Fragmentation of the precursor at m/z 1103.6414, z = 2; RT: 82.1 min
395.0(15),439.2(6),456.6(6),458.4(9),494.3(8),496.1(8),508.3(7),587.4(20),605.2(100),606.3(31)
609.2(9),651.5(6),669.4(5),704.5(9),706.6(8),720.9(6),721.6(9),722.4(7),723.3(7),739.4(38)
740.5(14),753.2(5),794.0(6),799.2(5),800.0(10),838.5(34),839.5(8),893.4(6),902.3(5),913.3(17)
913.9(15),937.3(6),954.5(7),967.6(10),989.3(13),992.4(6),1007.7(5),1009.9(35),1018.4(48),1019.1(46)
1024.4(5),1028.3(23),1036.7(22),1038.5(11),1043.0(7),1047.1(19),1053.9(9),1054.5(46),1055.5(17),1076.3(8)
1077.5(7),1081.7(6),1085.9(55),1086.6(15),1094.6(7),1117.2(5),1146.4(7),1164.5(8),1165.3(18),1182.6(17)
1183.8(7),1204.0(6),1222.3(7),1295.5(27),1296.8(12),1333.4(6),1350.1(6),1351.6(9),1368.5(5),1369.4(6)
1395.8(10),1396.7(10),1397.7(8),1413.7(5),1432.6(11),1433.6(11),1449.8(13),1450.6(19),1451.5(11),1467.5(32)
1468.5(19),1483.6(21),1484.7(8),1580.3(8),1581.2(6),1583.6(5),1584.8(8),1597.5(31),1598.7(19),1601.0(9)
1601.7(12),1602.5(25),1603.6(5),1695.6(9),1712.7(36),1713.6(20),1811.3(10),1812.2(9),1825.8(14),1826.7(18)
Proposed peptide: IGPILDNSTLQSEVK(+6)PILEK(+6) (0.99)
Mods: a heavy SILAC label on K15 and a heavy SILAC label on K20 | Formula: C86[13C]12H168N24O32 | Theoretical neutral mass: 2205.2659 Da | Precursor mass error: +1.1 ppm | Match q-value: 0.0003 | Source protein: Serine/threonine-protein phosphatase 2A 65 kDa regulatory subunit A alpha isoform (Ppp2r1a, Q76MZ3) | Organism: Mus musculus | Order taken from the database: P3-I4, S8-T9, L18-K20
Marked peaks: y3+ (395.0); y4+ (508.3); y5+ (605.2); y6+ (739.4); y7+ (838.5); y8+ (967.6); y9+ (1054.5); y10+ (1182.6); y11+ (1295.5); y13+ (1483.6); y14+ (1597.5); y14++ (799.2); y15+ (1712.7); y16+ (1825.8); y16++ (913.3); y18++ (1018.4); y19++ (1047.1); b5+ (494.3); b6+ (609.2); b7+ (723.3); b10+ (1024.4); b13+ (1368.5); b14+ (1467.5); b15+ (1601.7); y10-H2O+ (1164.5); b9-H2O+ (893.4); b12-NH3+ (1222.3); b13-NH3+ (1351.6); b14-NH3+ (1450.6); b15-H2O+ (1583.6); parent-H2O++ (1094.6); y5+ iso1 (606.3); y6+ iso1 (740.5); y7+ iso1 (839.5); y9+ iso1 (1055.5); b14-NH3+ iso1 (1451.5); b14+ iso1 (1468.5); y13+ iso1 (1484.7); y14+ iso1 (1598.7); y15+ iso1 (1713.6); y16+ iso1 (1826.7)

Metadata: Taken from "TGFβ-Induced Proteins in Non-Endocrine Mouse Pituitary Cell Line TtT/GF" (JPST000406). Organism: Mus musculus. Experimental condition: strain: TtT/GF; material: cultured cells; silac mix: vehicle (light) and SB431542 TGFβ receptor I inhibitor (heavy); fraction: fraction 5. Proteolysis: trypsin. Instrument used: LTQ Orbitrap. The fragment scans are low resolution (about ±0.5 m/z).